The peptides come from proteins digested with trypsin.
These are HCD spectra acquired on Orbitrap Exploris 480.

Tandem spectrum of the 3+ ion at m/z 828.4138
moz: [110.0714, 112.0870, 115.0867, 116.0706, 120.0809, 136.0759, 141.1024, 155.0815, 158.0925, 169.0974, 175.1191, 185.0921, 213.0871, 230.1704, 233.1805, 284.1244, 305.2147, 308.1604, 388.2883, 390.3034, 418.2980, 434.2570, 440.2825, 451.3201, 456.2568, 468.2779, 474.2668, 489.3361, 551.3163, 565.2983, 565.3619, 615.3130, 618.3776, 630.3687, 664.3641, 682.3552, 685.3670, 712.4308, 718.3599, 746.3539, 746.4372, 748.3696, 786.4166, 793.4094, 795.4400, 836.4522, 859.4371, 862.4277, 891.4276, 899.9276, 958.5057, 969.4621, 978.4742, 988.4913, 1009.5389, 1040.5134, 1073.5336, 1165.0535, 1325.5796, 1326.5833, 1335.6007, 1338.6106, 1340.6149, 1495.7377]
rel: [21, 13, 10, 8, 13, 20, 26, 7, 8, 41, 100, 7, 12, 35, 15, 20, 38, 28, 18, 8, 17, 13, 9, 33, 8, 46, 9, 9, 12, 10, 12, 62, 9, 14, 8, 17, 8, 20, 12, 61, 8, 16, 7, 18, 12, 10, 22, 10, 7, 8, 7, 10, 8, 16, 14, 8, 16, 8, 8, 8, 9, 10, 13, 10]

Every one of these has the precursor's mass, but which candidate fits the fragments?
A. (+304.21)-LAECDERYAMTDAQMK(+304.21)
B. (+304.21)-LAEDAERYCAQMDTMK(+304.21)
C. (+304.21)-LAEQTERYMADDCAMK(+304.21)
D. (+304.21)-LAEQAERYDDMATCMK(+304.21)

D fits best.

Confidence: very strong, 99%
Fragment assignments: 305.21 intact tag, 451.32 y1+, 136.08 imm. Y, 418.30 b1+, 748.37 b10++, 988.49 y6+, 112.09 imm. R-NH3, 1495.74 b10+, 618.38 b3+, 489.34 b2+, 746.44 b4+, 685.37 y3+, 899.93 b13++, 390.30 a1+, 786.42 y4+, 891.43 b13-NH3++